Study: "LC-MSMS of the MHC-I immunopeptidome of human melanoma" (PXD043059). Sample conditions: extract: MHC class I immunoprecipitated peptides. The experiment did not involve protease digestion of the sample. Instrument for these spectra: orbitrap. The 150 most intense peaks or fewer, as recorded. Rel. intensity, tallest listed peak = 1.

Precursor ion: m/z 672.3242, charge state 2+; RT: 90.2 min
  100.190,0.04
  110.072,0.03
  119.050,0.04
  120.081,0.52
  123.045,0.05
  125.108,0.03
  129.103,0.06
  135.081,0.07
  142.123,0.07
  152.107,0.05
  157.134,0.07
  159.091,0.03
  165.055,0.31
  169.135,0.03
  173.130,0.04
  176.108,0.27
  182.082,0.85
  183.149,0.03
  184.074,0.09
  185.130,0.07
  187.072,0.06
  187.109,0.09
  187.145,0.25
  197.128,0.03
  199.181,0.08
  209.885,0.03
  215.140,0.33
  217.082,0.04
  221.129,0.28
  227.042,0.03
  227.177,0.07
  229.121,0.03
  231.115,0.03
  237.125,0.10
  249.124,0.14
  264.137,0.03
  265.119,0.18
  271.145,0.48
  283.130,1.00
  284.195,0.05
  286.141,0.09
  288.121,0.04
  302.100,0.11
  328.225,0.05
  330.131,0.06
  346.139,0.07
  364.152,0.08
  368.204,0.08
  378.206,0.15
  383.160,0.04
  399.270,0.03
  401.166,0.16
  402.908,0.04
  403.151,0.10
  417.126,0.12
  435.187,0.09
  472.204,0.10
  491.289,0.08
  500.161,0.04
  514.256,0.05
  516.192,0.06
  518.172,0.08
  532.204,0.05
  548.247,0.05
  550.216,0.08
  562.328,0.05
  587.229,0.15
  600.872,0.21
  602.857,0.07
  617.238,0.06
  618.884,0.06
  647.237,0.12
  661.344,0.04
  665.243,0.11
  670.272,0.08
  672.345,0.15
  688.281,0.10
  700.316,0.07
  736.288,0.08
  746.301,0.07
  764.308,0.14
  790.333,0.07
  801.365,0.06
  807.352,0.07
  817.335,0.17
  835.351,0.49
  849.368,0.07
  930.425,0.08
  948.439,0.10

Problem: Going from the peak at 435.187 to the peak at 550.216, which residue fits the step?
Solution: The gap amounts to 115.029; the matching residue is aspartate (D) at residue mass 115.027.

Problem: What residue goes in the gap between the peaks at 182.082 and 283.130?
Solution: The peaks are 101.048 apart, matching threonine (T) with residue mass 101.048.

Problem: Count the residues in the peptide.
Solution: The peptide has 12 residues.

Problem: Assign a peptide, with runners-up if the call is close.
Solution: FTDADDVAILTY
Estimated confidence: 99%

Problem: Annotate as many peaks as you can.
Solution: 120.081 = imm. F, 157.134 = int(AI-CO), 182.082 = y1, 185.130 = int(AI), 187.072 = int(DA), 187.145 = int(LT-CO), 197.128 = int(LT-H2O), 199.181 = int(IL-CO), 215.140 = int(LT), 217.082 = int(TD), 221.129 = a2, 227.177 = int(IL), 231.115 = b2-H2O, 249.124 = b2, 265.119 = y2-H2O, 283.130 = y2, 284.195 = int(VAI), 286.141 = int(DVA), 288.121 = int(TDA), 302.100 = int(DAD), 328.225 = int(ILT), 330.131 = int(DDV), 346.139 = b3-H2O, 364.152 = b3, 378.206 = y3-H2O, 401.166 = int(ADDV), 417.126 = int(DADD), 435.187 = b4, 491.289 = y4-H2O, 532.204 = b5-H2O, 550.216 = b5, 562.328 = y5-H2O, 647.237 = b6-H2O, 665.243 = b6, 746.301 = b7-H2O, 764.308 = b7, 807.352 = a8, 817.335 = b8-H2O, 835.351 = b8, 930.425 = b9-H2O, 948.439 = b9

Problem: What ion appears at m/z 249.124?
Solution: The peak at m/z 249.124 is assigned to b2, which represents the first 2 residues (FT), charge 1+.

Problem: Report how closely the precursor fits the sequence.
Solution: Computed m/z 672.3219, giving +3.4 ppm error.